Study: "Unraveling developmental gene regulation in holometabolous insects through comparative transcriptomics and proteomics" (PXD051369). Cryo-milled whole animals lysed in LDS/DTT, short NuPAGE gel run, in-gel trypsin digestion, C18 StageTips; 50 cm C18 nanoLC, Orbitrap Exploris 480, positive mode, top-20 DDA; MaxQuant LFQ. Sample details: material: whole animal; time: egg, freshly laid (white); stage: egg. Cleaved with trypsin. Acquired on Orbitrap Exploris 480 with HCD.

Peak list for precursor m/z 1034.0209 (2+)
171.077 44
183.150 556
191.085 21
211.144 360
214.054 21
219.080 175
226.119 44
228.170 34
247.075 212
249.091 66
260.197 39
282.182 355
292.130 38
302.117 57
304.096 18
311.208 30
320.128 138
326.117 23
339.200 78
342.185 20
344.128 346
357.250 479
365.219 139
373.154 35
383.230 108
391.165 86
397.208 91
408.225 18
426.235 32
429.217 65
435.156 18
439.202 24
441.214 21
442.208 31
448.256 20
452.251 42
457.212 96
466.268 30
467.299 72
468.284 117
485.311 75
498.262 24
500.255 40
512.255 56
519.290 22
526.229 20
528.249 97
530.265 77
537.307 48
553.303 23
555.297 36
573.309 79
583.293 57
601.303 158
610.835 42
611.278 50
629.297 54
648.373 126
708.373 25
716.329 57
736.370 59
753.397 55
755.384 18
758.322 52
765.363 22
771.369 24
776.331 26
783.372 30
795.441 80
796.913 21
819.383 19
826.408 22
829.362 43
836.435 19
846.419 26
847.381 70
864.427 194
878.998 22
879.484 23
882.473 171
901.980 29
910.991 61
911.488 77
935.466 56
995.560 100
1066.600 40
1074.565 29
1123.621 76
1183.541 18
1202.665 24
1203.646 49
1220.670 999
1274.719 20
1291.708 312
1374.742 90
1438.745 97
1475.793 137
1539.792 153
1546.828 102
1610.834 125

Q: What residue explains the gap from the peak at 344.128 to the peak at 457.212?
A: The gap is 113.084, which matches leucine or isoleucine (L/I), residue mass 113.084.

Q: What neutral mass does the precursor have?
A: Evaluating 2 × (m/z − 1.00728) gives 2066.027 Da.

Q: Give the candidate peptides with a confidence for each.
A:
1. DMPIATM[Oxidation]APGALSFYQPLK - 0.99

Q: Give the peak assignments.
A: [(183.150, "int PI-CO"), (211.144, "int PI"), (219.080, "a2"), (226.119, "int QP"), (247.075, "b2"), (249.091, "int TM[Oxidation]"), (260.197, "y2"), (282.182, "int PIA"), (292.130, "int YQ"), (302.117, "int ATM[Oxidation]-H2O"), (320.128, "int ATM[Oxidation]"), (326.117, "b3-H2O"), (342.185, "int MPI"), (344.128, "b3"), (357.250, "y3"), (373.154, "int M[Oxidation]APG"), (383.230, "int PIAT"), (391.165, "int ATM[Oxidation]A"), (426.235, "int PGALS"), (429.217, "a4"), (439.202, "b4-H2O"), (457.212, "b4"), (467.299, "y4-H2O"), (468.284, "y4-NH3"), (485.311, "y4"), (500.255, "a5"), (526.229, "int SFYQ"), (528.249, "b5"), (530.265, "int PIATM[Oxidation]"), (553.303, "y10-H2O 2+"), (601.303, "a6"), (610.835, "y11 2+"), (629.297, "b6"), (648.373, "y5"), (758.322, "b7-H2O"), (776.331, "b7"), (783.372, "b8-CH4SO"), (795.441, "y6"), (796.913, "y15-H2O 2+"), (829.362, "b8-H2O"), (882.473, "y7"), (901.980, "y17-H2O 2+"), (910.991, "y17 2+"), (911.488, "y17 2+ isotope"), (995.560, "y8"), (1066.600, "y9"), (1123.621, "y10"), (1202.665, "y11-H2O"), (1203.646, "y11-NH3"), (1220.670, "y11"), (1291.708, "y12"), (1374.742, "y13-CH4SO"), (1438.745, "y13"), (1475.793, "y14-CH4SO"), (1539.792, "y14"), (1546.828, "y15-CH4SO"), (1610.834, "y15")]

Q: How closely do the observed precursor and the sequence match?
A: theoretical_mz=1034.0181; error=+2.7 ppm.

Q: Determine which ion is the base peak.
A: You are looking at y11 at m/z 1220.670, which corresponds to the last 11 residues (PGALSFYQPLK), charge 1+.

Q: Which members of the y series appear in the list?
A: y2, y3, y4, y5, y6, y7, y8, y9, y10, y11, y12, y13, y14, y15 and y17.

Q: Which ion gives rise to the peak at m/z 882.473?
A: m/z 882.473 is due to y7, that is, the last 7 residues (SFYQPLK), charge 1+.